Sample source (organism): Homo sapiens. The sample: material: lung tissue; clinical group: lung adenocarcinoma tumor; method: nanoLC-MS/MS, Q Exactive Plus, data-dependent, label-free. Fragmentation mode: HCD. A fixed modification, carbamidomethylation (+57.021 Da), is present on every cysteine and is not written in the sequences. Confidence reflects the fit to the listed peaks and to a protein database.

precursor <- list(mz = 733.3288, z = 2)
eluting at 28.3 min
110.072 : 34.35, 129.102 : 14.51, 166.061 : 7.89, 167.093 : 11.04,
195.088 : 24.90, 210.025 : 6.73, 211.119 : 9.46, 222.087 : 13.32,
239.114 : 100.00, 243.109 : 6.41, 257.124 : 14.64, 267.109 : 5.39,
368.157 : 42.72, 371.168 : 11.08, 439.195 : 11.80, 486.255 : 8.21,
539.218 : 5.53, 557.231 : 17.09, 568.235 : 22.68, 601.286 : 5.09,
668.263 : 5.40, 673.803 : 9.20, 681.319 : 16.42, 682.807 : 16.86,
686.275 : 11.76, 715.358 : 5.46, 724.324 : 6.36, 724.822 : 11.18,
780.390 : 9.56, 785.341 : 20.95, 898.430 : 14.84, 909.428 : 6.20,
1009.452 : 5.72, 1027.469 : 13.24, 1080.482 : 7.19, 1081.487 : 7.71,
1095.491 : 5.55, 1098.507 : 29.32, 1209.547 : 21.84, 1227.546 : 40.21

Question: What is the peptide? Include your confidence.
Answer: {"THEAEIVEGENHT": "99%"}

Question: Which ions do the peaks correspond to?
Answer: 110.072 is imm(H), 211.119 is a2, 239.114 is b2, 257.124 is y2, 267.109 is int(HE), 368.157 is b3, 371.168 is y3, 439.195 is b4, 539.218 is y5-H2O, 557.231 is y5, 568.235 is b5, 668.263 is y6-H2O, 673.803 is b12++, 681.319 is b6, 682.807 is y12++, 686.275 is y6, 724.324 is prec-H2O++, 724.822 is prec-NH3++, 780.390 is b7, 785.341 is y7, 898.430 is y8, 909.428 is b8, 1009.452 is y9-H2O, 1027.469 is y9, 1081.487 is y10-NH3, 1095.491 is b10, 1098.507 is y10, 1209.547 is b11, 1227.546 is y11